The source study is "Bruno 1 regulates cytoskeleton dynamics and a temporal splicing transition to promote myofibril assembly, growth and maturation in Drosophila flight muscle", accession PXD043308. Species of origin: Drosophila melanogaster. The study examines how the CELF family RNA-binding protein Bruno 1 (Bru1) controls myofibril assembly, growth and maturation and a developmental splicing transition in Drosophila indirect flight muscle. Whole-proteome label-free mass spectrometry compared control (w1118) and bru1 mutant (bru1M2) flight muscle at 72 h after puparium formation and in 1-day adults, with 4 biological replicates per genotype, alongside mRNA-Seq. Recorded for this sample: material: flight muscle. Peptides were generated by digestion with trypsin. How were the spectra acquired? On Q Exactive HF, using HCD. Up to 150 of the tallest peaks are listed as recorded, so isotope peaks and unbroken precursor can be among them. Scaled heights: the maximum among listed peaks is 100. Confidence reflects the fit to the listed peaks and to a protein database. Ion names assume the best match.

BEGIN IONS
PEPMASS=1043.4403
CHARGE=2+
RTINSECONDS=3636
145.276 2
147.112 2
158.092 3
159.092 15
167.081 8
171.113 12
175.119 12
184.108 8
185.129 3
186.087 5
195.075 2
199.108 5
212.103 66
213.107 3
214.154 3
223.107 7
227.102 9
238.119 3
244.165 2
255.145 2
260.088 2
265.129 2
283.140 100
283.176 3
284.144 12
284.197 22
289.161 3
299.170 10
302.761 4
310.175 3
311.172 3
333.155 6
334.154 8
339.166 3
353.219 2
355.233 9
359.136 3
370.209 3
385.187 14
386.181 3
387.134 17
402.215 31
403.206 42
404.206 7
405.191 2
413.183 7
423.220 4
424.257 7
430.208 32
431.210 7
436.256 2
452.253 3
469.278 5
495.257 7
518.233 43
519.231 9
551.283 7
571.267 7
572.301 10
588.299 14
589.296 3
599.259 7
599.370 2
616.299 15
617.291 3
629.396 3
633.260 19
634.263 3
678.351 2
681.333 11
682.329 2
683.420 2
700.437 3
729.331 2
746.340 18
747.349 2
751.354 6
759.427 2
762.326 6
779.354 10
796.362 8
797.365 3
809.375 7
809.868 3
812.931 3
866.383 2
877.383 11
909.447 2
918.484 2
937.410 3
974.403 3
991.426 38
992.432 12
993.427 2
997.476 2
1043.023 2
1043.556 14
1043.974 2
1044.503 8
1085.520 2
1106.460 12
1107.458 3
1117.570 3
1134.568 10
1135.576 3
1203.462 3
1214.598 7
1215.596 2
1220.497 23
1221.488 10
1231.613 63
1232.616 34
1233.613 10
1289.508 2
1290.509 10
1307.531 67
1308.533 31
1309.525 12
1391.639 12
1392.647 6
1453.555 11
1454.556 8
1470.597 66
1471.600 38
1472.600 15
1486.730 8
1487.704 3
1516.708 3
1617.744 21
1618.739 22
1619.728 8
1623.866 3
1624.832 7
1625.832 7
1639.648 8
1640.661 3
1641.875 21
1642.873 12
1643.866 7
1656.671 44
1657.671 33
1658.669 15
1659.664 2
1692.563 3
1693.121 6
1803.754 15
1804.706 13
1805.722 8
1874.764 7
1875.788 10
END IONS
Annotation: 175.12 is y1 +R, 289.16 is y2 +N, 403.21 is y3 +N, 518.23 is y4 +D, 633.26 is y5 +D, 746.34 is y6 +L, 877.38 is y7 +M, 991.43 is y8 +N, 1106.46 is y9 +D, 1220.50 is y10 +N, 1307.53 is y11 +S, 1470.60 is y12 +Y, 1656.67 is y13 +W, 1803.75 is y14 +F, 1874.76 is y15 +A, 212.10 is b2 +PN, 283.14 is b3 +A, 430.21 is b4 +F, 779.35 is b6 +WY, 866.38 is b7 +S, 158.09 is y1-NH3, 386.18 is y3-NH3, 974.40 is y8-NH3, 1203.46 is y10-NH3, 1289.51 is y11-H2O, 1290.51 is y11-NH3, 1453.56 is y12-NH3, 1639.65 is y13-NH3, 195.08 is b2-NH3, 265.13 is b3-H2O, 413.18 is b4-NH3, 599.26 is b5-NH3, 762.33 is b6-NH3, 184.11 is a2, 255.15 is a3, 402.22 is a4, 751.35 is a6, 186.09 is int. NA, 333.16 is int. NAF, 334.15 is int. FW, 405.19 is int. AFW, 159.09 is Imm-W, 213.11 is b2 13C, 284.14 is b3 13C, 404.21 is y3 13C, 431.21 is b4 13C, 634.26 is y5 13C, 747.35 is y6 13C, 992.43 is y8 13C, 993.43 is y8 13C2, 1107.46 is y9 13C, 1308.53 is y11 13C, 1309.53 is y11 13C2, 1454.56 is y12-NH3 13C, 1471.60 is y12 13C, 1472.60 is y12 13C2, 1640.66 is y13-NH3 13C, 1657.67 is y13 13C, 1658.67 is y13 13C2, 1659.66 is y13 13C3
Leading candidate: PNAFWYSNDNMLDDNNR (confident)
Modifications: none
Molecular formula: C89H124N26O31S
Monoisotopic mass: 2084.8647 Da
Intensity explained: 60%
Cleavages seen: 15 of 16
Taxon: Drosophila melanogaster
Stretches of unproven order: P1-N2